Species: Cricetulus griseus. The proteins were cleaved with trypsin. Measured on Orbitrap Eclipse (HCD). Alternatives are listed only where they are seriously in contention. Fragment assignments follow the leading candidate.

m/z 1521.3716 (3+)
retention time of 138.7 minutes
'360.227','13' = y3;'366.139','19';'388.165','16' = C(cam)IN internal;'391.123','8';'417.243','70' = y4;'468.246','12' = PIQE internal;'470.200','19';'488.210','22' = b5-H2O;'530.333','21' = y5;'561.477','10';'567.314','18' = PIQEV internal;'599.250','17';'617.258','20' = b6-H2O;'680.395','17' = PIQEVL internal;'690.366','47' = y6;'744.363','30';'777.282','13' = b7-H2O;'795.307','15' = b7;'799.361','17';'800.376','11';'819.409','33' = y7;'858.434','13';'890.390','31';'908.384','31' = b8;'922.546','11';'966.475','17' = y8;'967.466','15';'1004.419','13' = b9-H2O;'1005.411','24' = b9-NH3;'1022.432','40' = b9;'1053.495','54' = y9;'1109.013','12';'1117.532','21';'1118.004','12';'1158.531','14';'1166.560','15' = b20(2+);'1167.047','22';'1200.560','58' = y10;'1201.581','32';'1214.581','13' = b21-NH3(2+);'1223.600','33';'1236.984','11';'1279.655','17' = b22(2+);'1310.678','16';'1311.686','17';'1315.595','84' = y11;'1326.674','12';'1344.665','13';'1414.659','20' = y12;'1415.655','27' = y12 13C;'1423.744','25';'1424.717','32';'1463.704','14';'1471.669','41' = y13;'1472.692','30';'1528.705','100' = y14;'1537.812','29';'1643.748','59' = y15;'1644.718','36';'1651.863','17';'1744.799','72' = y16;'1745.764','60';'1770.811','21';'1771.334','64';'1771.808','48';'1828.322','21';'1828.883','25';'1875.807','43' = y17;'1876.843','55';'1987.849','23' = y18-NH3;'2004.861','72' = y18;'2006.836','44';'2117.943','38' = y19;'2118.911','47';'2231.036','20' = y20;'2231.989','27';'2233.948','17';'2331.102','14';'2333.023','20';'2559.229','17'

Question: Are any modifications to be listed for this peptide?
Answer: Yes, as follows: carbamidomethylation on C7 and carbamidomethylation on C35.

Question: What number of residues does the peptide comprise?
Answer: Number of residues: 40.

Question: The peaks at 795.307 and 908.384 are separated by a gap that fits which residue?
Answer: The gap is 113.077, which matches leucine or isoleucine (L/I), residue mass 113.084.

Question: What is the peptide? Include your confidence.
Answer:
1. EFGATEC(cam)INPQEFNKPIQEVLIEMTDGGVDFSFEC(cam)IGNVK 99%

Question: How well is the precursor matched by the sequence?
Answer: We calculate m/z 1521.3782, so the error is -4.3 ppm.

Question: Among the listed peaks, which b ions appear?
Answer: b7, b8, b9, b20 and b22.